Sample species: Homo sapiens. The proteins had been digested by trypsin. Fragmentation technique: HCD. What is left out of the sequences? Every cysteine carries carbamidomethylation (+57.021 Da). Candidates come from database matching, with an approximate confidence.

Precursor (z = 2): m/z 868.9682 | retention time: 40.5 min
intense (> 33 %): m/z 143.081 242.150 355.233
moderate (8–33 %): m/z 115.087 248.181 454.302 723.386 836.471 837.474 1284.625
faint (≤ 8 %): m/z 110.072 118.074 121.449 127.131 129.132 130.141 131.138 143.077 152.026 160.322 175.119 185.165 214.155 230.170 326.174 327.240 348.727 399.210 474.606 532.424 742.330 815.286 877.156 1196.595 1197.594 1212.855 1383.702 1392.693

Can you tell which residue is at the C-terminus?
Arginine [R].

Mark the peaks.
  175.12 y1 +R
  399.21 y3 +SH
  723.39 y6 +PVQ
  836.47 y7 +I
  1196.60 y11
  143.08 b1 +[+43.0058]-V
  242.15 b2 +V
  355.23 b3 +L
  454.30 b4 +V
  115.09 a1
  214.16 a2
  327.24 a3
  110.07 Imm-H

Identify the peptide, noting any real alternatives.
[+43.0058]-VVLVSSASDIPVQSHR
Assignment confidence: almost certain

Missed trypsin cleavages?
Count: 0.

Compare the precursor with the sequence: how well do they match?
Theoretical m/z = 868.9681, thus error = +0.1 ppm.